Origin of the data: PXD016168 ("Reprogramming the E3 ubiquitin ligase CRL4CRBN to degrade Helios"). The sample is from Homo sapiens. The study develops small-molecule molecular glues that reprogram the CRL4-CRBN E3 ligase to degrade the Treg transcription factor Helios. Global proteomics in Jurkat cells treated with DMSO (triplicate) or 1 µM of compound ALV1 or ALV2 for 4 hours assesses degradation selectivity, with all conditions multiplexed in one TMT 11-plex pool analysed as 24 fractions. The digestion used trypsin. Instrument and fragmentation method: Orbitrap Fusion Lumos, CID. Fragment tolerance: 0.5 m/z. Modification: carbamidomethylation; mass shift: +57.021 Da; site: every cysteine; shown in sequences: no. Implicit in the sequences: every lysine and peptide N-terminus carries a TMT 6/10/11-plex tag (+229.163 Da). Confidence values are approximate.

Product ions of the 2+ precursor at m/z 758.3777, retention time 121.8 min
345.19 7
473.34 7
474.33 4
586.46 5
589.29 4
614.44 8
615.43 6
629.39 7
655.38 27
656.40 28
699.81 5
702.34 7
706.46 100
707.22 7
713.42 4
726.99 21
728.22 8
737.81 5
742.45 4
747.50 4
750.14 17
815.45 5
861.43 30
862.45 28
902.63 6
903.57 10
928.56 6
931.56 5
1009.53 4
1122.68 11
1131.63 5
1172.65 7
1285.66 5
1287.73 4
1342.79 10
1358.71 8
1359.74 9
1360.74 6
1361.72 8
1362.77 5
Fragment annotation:
* 655.38 = y5
* 345.19 = b1 +D
* 473.34 = b2 +Q
* 861.43 = b5 +ICD
Leading candidate: DQICDFLYGR, probable
Modifications: only the fixed ones
Elemental formula: C64[13C]4H103N16[15N]O20S
Calculated mass: 1514.7391 Da
Precursor mass error: +1.2 ppm
Explained intensity: 16%
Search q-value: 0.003
Species: Homo sapiens
Observed mass: 1514.741 Da
Residues whose order the peaks leave open: I3-D5, F6-R10